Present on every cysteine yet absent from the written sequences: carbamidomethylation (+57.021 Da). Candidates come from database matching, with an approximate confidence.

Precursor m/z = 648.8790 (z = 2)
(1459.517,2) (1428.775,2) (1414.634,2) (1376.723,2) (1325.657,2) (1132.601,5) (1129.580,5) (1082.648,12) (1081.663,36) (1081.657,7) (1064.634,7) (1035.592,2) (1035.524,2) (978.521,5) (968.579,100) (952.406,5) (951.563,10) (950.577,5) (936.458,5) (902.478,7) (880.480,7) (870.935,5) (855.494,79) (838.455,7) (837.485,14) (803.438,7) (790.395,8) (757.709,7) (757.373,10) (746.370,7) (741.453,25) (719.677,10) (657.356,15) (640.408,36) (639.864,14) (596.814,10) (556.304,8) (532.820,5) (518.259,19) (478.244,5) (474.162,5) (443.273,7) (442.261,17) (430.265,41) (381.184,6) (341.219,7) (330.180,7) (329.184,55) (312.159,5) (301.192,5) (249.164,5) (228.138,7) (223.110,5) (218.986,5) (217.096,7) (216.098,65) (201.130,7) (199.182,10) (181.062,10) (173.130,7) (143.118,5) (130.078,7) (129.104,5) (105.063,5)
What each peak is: y1-H2O 129.104, b2 216.098, a3 301.192, b3-NH3 312.159, b3 329.184, internal ILN 341.219, y4 430.265, b4 442.261, y10-NH3++ 532.820, b5 556.304, parent-H2O++ 639.864, y6 640.408, b6 657.356, y7 741.453, y8-H2O 837.485, y8-NH3 838.455, y8 855.494, y9-H2O 950.577, y9-NH3 951.563, y9 968.579, y10-NH3 1064.634, y10 1081.663
Leading candidate: SQILNTPLPSVK, very high, 99%
PTMs: none
Molecular formula: C58H101N15O18
Calculated monoisotopic mass: 1295.7449 Da
Explained intensity: 68%
Bond coverage: 6 of 11

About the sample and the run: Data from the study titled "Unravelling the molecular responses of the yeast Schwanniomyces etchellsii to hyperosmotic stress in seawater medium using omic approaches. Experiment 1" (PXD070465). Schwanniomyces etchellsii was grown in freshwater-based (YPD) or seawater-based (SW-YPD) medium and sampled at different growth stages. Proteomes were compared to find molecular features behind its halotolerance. Recorded for this sample: organism: Schwanniomyces etchellsii; strain: CECT 11406; material: yeast cells. The protease here was trypsin. Spectrometer: TripleTOF 6600+.